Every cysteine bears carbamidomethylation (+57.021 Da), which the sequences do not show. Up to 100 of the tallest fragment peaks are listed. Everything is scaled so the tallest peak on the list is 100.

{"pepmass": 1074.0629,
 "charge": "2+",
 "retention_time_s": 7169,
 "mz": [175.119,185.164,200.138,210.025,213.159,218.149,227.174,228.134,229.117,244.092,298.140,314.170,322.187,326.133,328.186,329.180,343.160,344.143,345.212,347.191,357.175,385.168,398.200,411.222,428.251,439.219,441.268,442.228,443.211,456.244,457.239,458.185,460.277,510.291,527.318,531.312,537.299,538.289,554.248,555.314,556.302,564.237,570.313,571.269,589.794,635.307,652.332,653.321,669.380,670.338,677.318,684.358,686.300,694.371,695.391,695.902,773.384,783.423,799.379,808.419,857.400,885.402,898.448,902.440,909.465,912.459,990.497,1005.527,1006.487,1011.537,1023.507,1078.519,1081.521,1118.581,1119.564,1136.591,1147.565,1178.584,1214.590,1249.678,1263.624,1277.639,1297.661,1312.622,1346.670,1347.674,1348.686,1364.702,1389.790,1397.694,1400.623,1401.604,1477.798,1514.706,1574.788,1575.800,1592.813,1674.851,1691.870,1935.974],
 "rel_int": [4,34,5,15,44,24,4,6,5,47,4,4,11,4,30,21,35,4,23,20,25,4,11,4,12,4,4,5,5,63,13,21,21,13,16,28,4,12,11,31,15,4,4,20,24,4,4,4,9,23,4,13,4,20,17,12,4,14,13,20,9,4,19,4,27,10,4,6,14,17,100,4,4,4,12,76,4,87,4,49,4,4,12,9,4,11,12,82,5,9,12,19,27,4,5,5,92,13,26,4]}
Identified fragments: 218.149 -> y2 +AK; 347.191 -> y3 +E; 460.277 -> y4 +L; 531.312 -> y5 +A; 694.371 -> y6 +Y; 808.419 -> y7 +N; 909.465 -> y8 +T; 1023.507 -> y9 +N; 1136.591 -> y10 +I; 1249.678 -> y11 +L; 1364.702 -> y12 +D; 1477.798 -> y13 +L; 1592.813 -> y14 +D; 1691.870 -> y15 +V; 213.159 -> b2 +VL; 328.186 -> b3 +D; 456.244 -> b4 +Q; 555.314 -> b5 +V; 670.338 -> b6 +D; 783.423 -> b7 +L; 898.448 -> b8 +D; 1011.537 -> b9 +L; 200.138 -> y2-H2O; 329.180 -> y3-H2O; 1006.487 -> y9-NH3; 1118.581 -> y10-H2O; 1119.564 -> y10-NH3; 1347.674 -> y12-NH3; 1574.788 -> y14-H2O; 1575.800 -> y14-NH3; 1674.851 -> y15-NH3; 439.219 -> b4-NH3; 537.299 -> b5-H2O; 538.289 -> b5-NH3; 652.332 -> b6-H2O; 185.164 -> a2; 428.251 -> a4; 527.318 -> a5; 227.174 -> internal LI; 228.134 -> internal QV; 229.117 -> internal LD; 244.092 -> internal DQ; 314.170 -> internal ALE; 343.160 -> internal DQV; 344.143 -> internal DLD; 357.175 -> internal LDQ; 443.211 -> internal VDLD; 458.185 -> internal DQVD; 1348.686 -> y12-NH3 isotope
First choice: VLDQVDLDLINTNYALEAK (0.99)
Modified residues: none
Chemical formula: C95H155N23O33
Share of listed intensity explained: 70%
Cleavages seen: 16 of 18
Organism: Pseudomonas aeruginosa
Neutral mass: 2146.111 Da
Stretches of unproven order: V1-L2, A18-K19

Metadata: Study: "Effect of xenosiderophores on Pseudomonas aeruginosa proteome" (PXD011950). The sample was prepared from Pseudomonas aeruginosa PAO1. Conditions of this sample: strain: PAO1; material: cell lysate; medium: iron-starvation medium. The digesting enzyme was trypsin. Spectrometer: Q Exactive.